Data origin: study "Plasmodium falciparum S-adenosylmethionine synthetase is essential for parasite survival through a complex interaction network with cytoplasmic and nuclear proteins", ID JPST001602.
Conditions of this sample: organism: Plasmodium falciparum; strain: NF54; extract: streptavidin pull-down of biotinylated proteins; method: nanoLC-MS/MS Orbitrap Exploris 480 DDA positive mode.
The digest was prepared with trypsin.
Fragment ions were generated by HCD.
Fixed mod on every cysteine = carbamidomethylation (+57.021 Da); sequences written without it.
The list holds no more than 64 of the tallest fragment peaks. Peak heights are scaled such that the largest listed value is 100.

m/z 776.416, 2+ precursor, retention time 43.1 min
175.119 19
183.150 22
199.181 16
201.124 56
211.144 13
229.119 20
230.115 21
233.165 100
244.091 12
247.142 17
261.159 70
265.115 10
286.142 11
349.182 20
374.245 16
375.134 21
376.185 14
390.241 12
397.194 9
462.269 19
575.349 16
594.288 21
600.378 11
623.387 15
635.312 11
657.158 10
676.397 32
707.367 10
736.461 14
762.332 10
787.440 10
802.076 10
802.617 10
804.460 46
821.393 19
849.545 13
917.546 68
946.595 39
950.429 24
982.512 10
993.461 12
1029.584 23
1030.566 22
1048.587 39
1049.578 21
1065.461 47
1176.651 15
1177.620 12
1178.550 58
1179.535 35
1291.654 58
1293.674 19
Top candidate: FLDQMLQTIISSR (prob. 99%)
Calculated mass: 1550.8127 Da; Bonds covered: 10 of 12; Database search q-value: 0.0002
Fragment ions:
175.119 19 y1+
183.150 22 unassigned
199.181 16 unassigned
201.124 56 int. IS
211.144 13 unassigned
229.119 20 int. LD
230.115 21 int. QT
233.165 100 a2+
244.091 12 int. DQ
247.142 17 unassigned
261.159 70 b2+
265.115 10 unassigned
286.142 11 unassigned
349.182 20 y3+
374.245 16 unassigned
375.134 21 int. DQM
376.185 14 b3+
390.241 12 unassigned
397.194 9 unassigned
462.269 19 y4+
575.349 16 y5+
594.288 21 unassigned
600.378 11 unassigned
623.387 15 unassigned
635.312 11 unassigned
657.158 10 unassigned
676.397 32 y6+
707.367 10 unassigned
736.461 14 unassigned
762.332 10 unassigned
787.440 10 y7-NH3+
802.076 10 unassigned
802.617 10 unassigned
804.460 46 y7+
821.393 19 unassigned
849.545 13 unassigned
917.546 68 y8+
946.595 39 unassigned
950.429 24 unassigned
982.512 10 unassigned
993.461 12 unassigned
1029.584 23 unassigned
1030.566 22 y9-H2O+
1048.587 39 y9+
1049.578 21 unassigned
1065.461 47 unassigned
1176.651 15 y10+
1177.620 12 unassigned
1178.550 58 unassigned
1179.535 35 unassigned
1291.654 58 y11+
1293.674 19 unassigned